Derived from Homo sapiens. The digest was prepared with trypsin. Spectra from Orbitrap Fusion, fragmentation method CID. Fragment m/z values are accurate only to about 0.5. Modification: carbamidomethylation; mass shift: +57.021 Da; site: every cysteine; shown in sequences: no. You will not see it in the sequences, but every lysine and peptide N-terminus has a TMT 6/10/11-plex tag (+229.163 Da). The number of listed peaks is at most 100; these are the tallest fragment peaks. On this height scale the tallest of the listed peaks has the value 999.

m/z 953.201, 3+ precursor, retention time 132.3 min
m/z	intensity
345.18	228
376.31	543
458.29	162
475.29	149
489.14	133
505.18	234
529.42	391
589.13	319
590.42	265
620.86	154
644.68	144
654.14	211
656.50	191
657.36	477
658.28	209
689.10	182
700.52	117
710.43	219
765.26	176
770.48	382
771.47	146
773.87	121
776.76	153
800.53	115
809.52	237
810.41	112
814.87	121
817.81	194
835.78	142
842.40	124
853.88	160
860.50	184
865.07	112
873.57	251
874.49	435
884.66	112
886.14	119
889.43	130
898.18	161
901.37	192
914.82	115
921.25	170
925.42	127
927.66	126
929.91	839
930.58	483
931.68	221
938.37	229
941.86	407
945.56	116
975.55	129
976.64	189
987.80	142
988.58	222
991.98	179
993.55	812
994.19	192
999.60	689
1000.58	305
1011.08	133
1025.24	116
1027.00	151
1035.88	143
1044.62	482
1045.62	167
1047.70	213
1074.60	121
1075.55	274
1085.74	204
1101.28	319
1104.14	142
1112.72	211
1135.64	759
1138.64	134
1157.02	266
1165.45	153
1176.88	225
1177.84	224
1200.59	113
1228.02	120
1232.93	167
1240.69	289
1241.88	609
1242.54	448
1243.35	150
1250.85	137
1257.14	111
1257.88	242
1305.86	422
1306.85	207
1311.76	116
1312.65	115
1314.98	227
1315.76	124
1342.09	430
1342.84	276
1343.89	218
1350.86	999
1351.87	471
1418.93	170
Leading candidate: DLAQINDLQAQLEEANKEK
Reliability: firm, 99%
Modifications: only the fixed ones | Formula: C115[13C]12H212N29[15N]3O41 | Calculated monoisotopic mass: 2856.5801 Da | Intensity explained: 40% | Measured neutral mass: 2856.581 Da | Order not fixed by the main ion series: N16-E18
Annotated peaks: y1 (376.31), y4 (976.64), y5 (1047.70), y6^2 (589.13), y7 (1305.86), y8 (1418.93), y10^2 (809.52), y11^2 (873.57), y12^2 (929.91), y13^2 (987.80), y14^2 (1044.62), y15^2 (1101.28), y16^2 (1165.45), y18^2 (1257.14), b1 (345.18), b2 (458.29), b3 (529.42), b4 (657.36), b5 (770.48), b7 (999.60), b8 (1112.72), b9 (1240.69), b9^2 (620.86), b10 (1311.76), b10^2 (656.50), b15^2 (941.86), b18^2 (1241.88), b4 iso1 (658.28), b5 iso1 (771.47), b7 iso1 (1000.58), y7 iso1 (1306.85), b10 iso1 (1312.65)